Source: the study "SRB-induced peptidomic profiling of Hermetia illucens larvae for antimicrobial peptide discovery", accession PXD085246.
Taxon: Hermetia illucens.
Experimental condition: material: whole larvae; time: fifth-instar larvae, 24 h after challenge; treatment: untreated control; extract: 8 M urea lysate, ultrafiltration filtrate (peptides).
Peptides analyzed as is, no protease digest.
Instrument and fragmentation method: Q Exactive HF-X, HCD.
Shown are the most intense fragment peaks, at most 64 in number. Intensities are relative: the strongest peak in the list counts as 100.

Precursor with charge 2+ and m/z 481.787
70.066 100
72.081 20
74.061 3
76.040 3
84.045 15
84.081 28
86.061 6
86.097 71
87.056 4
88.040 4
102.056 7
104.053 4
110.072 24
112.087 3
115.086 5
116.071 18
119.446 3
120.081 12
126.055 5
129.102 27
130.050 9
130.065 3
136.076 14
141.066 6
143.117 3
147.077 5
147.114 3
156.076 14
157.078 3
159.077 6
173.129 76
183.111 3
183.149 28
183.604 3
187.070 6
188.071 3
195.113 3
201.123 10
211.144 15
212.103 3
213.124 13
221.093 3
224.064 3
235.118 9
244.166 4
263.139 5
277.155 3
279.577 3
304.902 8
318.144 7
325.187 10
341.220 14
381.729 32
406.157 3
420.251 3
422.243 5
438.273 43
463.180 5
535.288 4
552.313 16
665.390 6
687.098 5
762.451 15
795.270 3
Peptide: SLPINPPPK
Reliability: confident
PTMs: none | Chemical formula: C45H75N11O12 | Explained intensity: 65% | Backbone bonds with an ion: 7 of 8 | From protein: Peptidase S1 domain-containing protein (HERILL_LOCUS98, A0A7R8YKR5) | Location: 238-246 | Neutral mass: 961.559 Da
Ions assigned: 70.066 P immonium, 84.081 K-NH3 immonium, 86.097 L/I immonium, 87.056 N immonium, 129.102 y(1)-H2O, 147.114 y(1), 173.129 a(2), 183.111 b(2)-H2O, 183.149 int(LP-CO), 195.113 int(PP), 201.123 b(2), 211.144 int(LP), 212.103 int(NP), 244.166 y(2), 325.187 int(PIN), 341.220 y(3), 381.729 y(7)^2, 422.243 int(PINP), 438.273 y(4), 535.288 y(5)-NH3, 552.313 y(5), 665.390 y(6), 762.451 y(7)